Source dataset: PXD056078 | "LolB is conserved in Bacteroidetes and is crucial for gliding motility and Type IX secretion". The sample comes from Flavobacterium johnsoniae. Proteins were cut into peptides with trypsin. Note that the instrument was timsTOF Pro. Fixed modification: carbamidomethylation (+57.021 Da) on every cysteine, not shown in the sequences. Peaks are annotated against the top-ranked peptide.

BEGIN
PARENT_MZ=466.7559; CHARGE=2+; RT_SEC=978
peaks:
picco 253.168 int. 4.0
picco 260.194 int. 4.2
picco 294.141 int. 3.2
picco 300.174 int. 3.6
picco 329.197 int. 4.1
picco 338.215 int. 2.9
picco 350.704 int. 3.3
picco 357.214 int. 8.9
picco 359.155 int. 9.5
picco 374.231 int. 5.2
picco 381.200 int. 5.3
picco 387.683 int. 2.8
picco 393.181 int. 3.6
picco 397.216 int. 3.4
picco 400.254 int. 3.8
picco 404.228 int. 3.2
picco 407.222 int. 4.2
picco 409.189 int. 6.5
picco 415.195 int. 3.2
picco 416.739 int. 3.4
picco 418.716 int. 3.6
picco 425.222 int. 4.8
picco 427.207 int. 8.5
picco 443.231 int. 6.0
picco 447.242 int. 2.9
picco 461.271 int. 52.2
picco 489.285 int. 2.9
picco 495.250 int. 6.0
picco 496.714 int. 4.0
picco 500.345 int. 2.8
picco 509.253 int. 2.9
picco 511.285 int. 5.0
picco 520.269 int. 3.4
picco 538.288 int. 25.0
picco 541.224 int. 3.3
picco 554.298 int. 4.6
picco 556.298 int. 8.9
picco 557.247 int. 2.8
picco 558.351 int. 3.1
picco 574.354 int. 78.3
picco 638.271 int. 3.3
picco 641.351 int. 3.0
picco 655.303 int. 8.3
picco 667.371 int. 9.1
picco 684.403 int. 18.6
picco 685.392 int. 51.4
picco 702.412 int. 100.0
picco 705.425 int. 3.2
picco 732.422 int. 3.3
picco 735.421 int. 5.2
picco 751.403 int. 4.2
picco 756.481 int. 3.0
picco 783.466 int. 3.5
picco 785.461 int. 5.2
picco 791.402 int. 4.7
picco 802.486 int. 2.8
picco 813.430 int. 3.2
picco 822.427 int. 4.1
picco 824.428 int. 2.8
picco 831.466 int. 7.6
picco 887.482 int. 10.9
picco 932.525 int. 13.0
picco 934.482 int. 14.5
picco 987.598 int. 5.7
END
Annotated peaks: [(260.194, "y2"), (461.271, "y4"), (574.354, "y5"), (702.412, "y6"), (359.155, "b3"), (357.214, "y3-NH3"), (684.403, "y6-H2O"), (685.392, "y6-NH3"), (407.222, "y7-H2O^2"), (655.303, "b6-H2O")]
Candidate peptides:
1. TEQISNLK [99%]
Theoretical neutral mass: 931.4975 Da | Share of listed intensity explained: 55% | Protein: 3-deoxy-D-manno-octulosonic acid transferase (Fjoh_1726, A5FJ66) | Position in protein: 266-273